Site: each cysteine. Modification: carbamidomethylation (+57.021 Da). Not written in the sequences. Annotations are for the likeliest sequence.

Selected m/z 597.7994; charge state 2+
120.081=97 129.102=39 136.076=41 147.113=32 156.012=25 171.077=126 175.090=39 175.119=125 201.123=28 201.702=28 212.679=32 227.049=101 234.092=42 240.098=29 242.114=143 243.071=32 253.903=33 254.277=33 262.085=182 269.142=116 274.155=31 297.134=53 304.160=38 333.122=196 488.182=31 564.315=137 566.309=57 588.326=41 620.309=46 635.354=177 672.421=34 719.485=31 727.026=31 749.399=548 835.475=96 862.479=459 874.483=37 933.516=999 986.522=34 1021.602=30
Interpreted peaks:
Imm-F: 120.081
y1: 175.119
a2: 234.092
b2: 262.085
y2: 304.160
b3: 333.122
y4: 564.315
y5: 635.354
y6: 749.399
y7: 862.479
y8: 933.516
Assignment: TCALNAFLER, probability 0.99
Molecular formula: C51H83N15O16S; Monoisotopic mass: 1193.5863 Da; Share of listed intensity explained: 68%; Backbone bonds with an ion: 7 of 9; Measured neutral mass: 1193.584 Da

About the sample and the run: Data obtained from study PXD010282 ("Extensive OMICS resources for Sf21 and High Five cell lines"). Species listed for the study: Spodoptera frugiperda and Trichoplusia ni. Recorded for this sample: strain: High Five; material: cells; extract: tryptic peptides, high pH reversed-phase prefractionated; method: MaxQuant Andromeda peak list, HCD FTMS. The digest was prepared with trypsin. Where isotope peaks gave a fragment's charge, it was converted to its singly charged m/z.